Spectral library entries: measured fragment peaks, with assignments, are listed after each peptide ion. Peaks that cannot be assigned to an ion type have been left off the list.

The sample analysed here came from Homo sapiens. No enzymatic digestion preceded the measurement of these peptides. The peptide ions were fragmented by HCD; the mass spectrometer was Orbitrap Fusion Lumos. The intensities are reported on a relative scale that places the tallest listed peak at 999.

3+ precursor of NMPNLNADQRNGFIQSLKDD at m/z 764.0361
-----
(120.081 155) (imm. F);
(212.103 289) (internal PN);
(218.096 499) (a2);
(246.090 141) (b2);
(325.185 74) (internal PNL);
(377.166 309) (y3);
(439.232 87) (internal PNLN);
(577.284 143) (y5);
(625.296 137) (internal PNLNAD);
(638.327 109) (y11-NH3++);
(682.337 253) (y18+++);
(688.316 86) (y6-NH3);
(702.352 84) (y12-NH3++);
(705.342 106) (y6);
(710.863 121) (y12++);
(711.362 141) (y12++ isotope);
(803.898 151) (y14++);
(818.427 78) (y7);
(860.916 223) (y15++);
(908.461 78) (y16-H2O++);
(917.454 248) (y16++);
(948.468 83) (y8-NH3);
(965.483 92) (y8);
(974.479 285) (y17++);
(1014.005 94) (y18-H2O++);
(1014.501 186) (y18-NH3++);
(1014.997 263) (y18-NH3++ isotope);
(1023.005 999) (y18++);
(1420.729 86) (y12)
-----
Confidence in the match: 99%

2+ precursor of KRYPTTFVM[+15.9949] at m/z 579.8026
-----
(120.081 169) (imm. F);
(136.076 85) (imm. Y);
(166.053 999) (y1);
(201.123 86) (y2-CH4SO);
(203.103 58) (internal TT);
(219.149 72) (internal FV-CO);
(221.128 63) (internal TF-CO);
(247.144 44) (internal FV);
(249.123 59) (internal TF);
(265.122 497) (y2);
(268.177 38) (b2-NH3);
(285.203 49) (b2);
(374.210 39) (b6++);
(412.189 84) (y3);
(438.739 134) (b7-H2O++);
(447.745 342) (b7++);
(488.272 63) (b8-H2O++);
(497.279 291) (b8++);
(547.804 413) (precursor-CH4SO++);
(570.795 84) (precursor-H2O++);
(628.358 103) (b5-H2O);
(646.367 57) (b5);
(729.403 112) (b6-H2O);
(747.418 148) (b6);
(866.487 214) (a7);
(877.461 76) (b7-NH3);
(894.484 709) (b7);
(965.557 508) (a8);
(993.552 619) (b8);
(1030.501 50) (y8)
-----
Confidence in the match: 99%